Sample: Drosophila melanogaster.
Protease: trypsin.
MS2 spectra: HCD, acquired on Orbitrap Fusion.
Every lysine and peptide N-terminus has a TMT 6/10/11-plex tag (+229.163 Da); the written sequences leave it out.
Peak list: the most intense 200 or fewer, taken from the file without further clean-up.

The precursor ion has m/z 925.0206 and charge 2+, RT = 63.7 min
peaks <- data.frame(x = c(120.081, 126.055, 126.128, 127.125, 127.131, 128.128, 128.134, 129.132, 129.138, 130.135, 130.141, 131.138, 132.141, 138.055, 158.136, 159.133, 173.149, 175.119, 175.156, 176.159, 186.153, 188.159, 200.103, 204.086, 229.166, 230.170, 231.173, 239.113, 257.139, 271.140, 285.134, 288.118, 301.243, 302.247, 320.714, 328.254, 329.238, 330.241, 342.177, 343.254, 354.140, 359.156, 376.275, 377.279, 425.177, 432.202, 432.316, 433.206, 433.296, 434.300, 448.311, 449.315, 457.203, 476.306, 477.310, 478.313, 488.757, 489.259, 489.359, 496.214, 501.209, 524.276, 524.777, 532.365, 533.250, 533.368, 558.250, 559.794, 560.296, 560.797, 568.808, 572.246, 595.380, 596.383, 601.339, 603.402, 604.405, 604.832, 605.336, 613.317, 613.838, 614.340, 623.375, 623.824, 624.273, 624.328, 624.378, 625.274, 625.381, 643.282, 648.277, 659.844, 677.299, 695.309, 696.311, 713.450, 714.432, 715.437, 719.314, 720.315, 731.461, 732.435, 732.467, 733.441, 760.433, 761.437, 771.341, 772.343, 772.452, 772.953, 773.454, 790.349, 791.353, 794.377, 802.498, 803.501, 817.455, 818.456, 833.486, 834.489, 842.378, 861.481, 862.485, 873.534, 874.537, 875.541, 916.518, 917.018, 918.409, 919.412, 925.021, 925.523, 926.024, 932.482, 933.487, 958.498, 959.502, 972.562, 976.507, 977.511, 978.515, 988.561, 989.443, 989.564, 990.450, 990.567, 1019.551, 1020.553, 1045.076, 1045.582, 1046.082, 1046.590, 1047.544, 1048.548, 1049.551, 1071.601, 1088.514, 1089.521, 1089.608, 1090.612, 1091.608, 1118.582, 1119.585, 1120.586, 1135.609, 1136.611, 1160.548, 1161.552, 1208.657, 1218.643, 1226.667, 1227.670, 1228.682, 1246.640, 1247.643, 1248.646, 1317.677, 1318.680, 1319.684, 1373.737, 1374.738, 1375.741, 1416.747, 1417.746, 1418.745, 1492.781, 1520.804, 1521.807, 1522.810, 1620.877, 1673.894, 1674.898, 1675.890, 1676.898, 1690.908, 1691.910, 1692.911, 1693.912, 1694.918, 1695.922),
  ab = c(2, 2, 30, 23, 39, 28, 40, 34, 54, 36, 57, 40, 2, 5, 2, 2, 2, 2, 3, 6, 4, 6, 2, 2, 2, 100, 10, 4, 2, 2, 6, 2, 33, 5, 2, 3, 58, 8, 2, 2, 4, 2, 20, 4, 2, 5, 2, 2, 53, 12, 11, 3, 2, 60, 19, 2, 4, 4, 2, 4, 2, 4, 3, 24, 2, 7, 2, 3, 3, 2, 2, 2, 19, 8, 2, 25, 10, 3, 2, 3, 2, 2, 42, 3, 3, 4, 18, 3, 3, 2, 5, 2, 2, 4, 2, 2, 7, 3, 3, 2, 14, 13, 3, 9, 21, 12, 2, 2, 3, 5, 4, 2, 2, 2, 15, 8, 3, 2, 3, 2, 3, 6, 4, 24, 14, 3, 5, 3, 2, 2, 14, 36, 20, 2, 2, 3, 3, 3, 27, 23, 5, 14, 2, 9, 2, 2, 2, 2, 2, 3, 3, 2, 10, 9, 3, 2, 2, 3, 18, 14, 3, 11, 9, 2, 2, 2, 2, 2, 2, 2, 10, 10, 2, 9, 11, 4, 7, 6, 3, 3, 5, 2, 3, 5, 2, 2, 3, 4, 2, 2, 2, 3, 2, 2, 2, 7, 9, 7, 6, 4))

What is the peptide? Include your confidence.
VFFHTDAAQAVGK
Confidence: 0.99

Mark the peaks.
| m/z | ion |
|---|---|
| 230.170 | tag ion |
| 476.306 | b2+ |
| 329.238 | b1+ |
| 130.141 | reporter |
| 129.138 | reporter |
| 433.296 | y2+ |
| 623.375 | b3+ |
| 128.134 | reporter |
| 131.138 | reporter |
| 127.131 | reporter |
| 130.135 | reporter |
| 129.132 | reporter |
| 301.243 | a1+ |
| 126.128 | reporter |
| 128.128 | reporter |
| 976.507 | b6+ |
| 603.402 | y4+ |
| 873.534 | y7+ |
| 532.365 | y3+ |
| 977.511 | b6+ isotope |
| 127.125 | reporter |
| 760.433 | b4+ |
| 376.275 | y1+ |
| 477.310 | b2+ isotope |
| 595.380 | a3+ |
| 1089.608 | y9+ |
| 802.498 | y6+ |
| 925.021 | precursor++ |
| 1090.612 | y9+ isotope |
| 874.537 | y7+ isotope |
| 988.561 | y8+ |
| 731.461 | y5+ |
| 732.435 | a4+ |
| 434.300 | y2+ isotope |
| 761.437 | b4+ isotope |
| 448.311 | a2+ |
| 1118.582 | b8+ |
| 1247.643 | b9+ isotope |
| 1226.667 | y10+ |
| 231.173 | tag ion isotope |
| 1047.544 | b7+ |
| 1227.670 | y10+ isotope |
| 604.405 | y4+ isotope |
| 989.564 | y8+ isotope |
| 1119.585 | b8+ isotope |
| 733.441 | a4+ isotope |
| 1246.640 | b9+ |
| 1048.548 | b7+ isotope |
| 330.241 | b1+ isotope |
| 803.501 | y6+ isotope |
| 596.383 | a3+ isotope |
| 533.368 | y3+ isotope |
| 714.432 | y5-NH3+ |
| 1317.677 | b10+ |
| 1318.680 | b10+ isotope |
| 861.481 | b5+ |
| 285.134 | int. FH |
| 432.202 | int. FFH |
| 302.247 | a1+ isotope |
| 978.515 | b6+ 2nd isotope |
| 1417.746 | b11+ isotope |
| 1374.738 | y11+ isotope |
| 862.485 | b5+ isotope |
| 524.276 | b7++ |
| 354.140 | int. HTD |
| 488.757 | b6++ |
| 239.113 | int. HT |
| 489.259 | b6++ isotope |
| 1521.807 | y12+ isotope |
| 1248.646 | b9+ 2nd isotope |
| 377.279 | y1+ isotope |
| 624.328 | b9++ isotope |
| 449.315 | a2+ isotope |
| 1091.608 | y9+ 2nd isotope |
| 524.777 | b7++ isotope |
| 559.794 | b8++ |
| 959.502 | b6-H2O+ isotope |
| 1416.747 | b11+ |
| 1373.737 | y11+ |
| 1319.684 | b10+ 2nd isotope |
| 732.467 | y5+ isotope |
| 560.296 | b8++ isotope |
| 875.541 | y7+ 2nd isotope |
| 715.437 | y5-NH3+ isotope |
| 1520.804 | y12+ |
| 958.498 | b6-H2O+ |
| 604.832 | y10-H2O++ |
| 1049.551 | b7+ 2nd isotope |
| 833.486 | a5+ |
| 623.824 | b9++ |
| 1228.682 | y10+ 2nd isotope |
| 271.140 | int. AAQ |
| 425.177 | int. HTDA |
| 990.567 | y8+ 2nd isotope |
| 433.206 | int. FFH isotope |
| 605.336 | y10-H2O++ isotope |
| 501.209 | int. FHTD |
| 1218.643 | a9+ |
| 1020.553 | a7+ isotope |
| 1208.657 | y10-H2O+ |
| 1120.586 | b8+ 2nd isotope |
| 1019.551 | a7+ |
| 478.313 | b2+ 2nd isotope |
| 257.139 | int. FH-CO |
| 288.118 | int. TDA |
| 342.177 | int. AAQA |
| 613.838 | y10++ |
| 614.340 | y10++ isotope |
| 1418.745 | b11+ 2nd isotope |
| 533.250 | int. FFHT |
| 200.103 | int. AQ |
| 1071.601 | y9-H2O+ |
| 1522.810 | y12+ 2nd isotope |
| 132.141 | reporter isotope |
| 120.081 | Imm-F |
| 834.489 | a5+ isotope |
| 1375.741 | y11+ 2nd isotope |
| 560.797 | b8++ 2nd isotope |
| 359.156 | int. TDAA |

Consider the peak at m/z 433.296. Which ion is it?
The peak at m/z 433.296 is the ion y2+, which here means the last 2 residues (GK), charge 1+.